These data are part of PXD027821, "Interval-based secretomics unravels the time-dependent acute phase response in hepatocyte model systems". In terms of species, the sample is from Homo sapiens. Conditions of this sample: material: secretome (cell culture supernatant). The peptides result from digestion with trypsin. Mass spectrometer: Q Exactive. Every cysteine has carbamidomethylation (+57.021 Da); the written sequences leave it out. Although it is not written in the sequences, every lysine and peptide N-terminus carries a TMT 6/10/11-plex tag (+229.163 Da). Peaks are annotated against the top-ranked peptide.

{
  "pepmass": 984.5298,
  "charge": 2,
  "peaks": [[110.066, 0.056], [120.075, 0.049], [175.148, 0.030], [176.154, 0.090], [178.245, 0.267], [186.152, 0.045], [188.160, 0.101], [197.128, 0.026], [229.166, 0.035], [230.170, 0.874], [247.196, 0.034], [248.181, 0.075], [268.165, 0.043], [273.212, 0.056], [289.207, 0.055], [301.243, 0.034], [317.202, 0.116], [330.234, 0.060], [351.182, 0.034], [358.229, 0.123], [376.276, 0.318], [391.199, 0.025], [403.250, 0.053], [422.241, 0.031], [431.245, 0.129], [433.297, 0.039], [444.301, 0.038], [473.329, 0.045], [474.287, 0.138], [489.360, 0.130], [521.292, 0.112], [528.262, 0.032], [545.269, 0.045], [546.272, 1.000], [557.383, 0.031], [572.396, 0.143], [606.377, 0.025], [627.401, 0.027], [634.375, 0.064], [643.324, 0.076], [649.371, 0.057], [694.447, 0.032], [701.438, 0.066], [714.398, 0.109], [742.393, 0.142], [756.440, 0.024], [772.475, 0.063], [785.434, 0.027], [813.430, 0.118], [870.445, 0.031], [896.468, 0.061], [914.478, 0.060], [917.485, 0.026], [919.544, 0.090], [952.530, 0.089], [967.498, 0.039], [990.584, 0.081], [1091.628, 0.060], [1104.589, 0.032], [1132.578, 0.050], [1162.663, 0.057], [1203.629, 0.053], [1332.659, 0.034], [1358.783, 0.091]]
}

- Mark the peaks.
  - 376.276: y1
- 489.360: y2
- 317.202: b1
- 431.245: b2
- 546.272: b3
- 643.324: b4
- 742.393: b5
- 813.430: b6
- 914.478: b7
- 1132.578: b9
- 1203.629: b10
- 1332.659: b11
- 572.396: y3-CH4SO
- 701.438: y4-CH4SO
- 772.475: y5-CH4SO
- 919.544: y6-CH4SO
- 990.584: y7-CH4SO
- 1091.628: y8-CH4SO
- 1162.663: y9-CH4SO
- 1358.783: y11-CH4SO
- 528.262: b3-H2O
- 896.468: b7-H2O
- 967.498: b8-H2O
- 289.207: a1
- 403.250: a2
- 714.398: a5
- 785.434: a6
- 1104.589: a9
- 952.530: parent-CH4SO²⁺
- 268.165: int PVA
- 391.199: int ATAF
- 230.170: intact tag

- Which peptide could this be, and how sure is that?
  SNDPVATAFAEM(ox)LK
Probability correct: 99%

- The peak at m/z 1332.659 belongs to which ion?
  The ion at m/z 1332.659 is b11, corresponding to the first 11 residues (SNDPVATAFAE), charge 1+.